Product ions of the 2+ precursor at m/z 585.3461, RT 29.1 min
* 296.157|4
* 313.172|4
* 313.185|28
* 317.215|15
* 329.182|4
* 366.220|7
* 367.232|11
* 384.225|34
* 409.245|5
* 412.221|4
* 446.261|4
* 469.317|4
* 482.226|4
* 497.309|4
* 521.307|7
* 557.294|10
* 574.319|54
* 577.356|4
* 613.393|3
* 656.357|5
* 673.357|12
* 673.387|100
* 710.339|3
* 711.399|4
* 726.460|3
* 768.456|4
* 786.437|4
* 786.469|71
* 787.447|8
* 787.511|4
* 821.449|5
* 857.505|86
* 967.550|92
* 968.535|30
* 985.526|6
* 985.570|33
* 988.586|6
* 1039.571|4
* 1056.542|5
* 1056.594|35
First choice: LAQAIVQEGLK
How sure: 99%
Mods: none | Molecular formula: C52H92N14O16 | Bonds covered: 8 of 10 | Protein: Chaperonin GroEL (groEL, B8H163) | Residues: 95-105 | Observed mass: 1168.678 Da
Peak labels: 317.215: y3; 446.261: y4; 574.319: y5; 673.387: y6; 786.469: y7; 857.505: y8; 985.570: y9; 1056.594: y10; 313.185: b3; 384.225: b4; 497.309: b5; 557.294: y5-NH3; 656.357: y6-NH3; 768.456: y7-H2O; 967.550: y9-H2O; 968.535: y9-NH3; 1039.571: y10-NH3; 296.157: b3-NH3; 366.220: b4-H2O

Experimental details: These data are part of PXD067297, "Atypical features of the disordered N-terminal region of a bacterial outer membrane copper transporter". Sampled organism(s): Caulobacter vibrioides NA1000. Cleavage enzyme: trypsin. Source instrument: timsTOF Pro.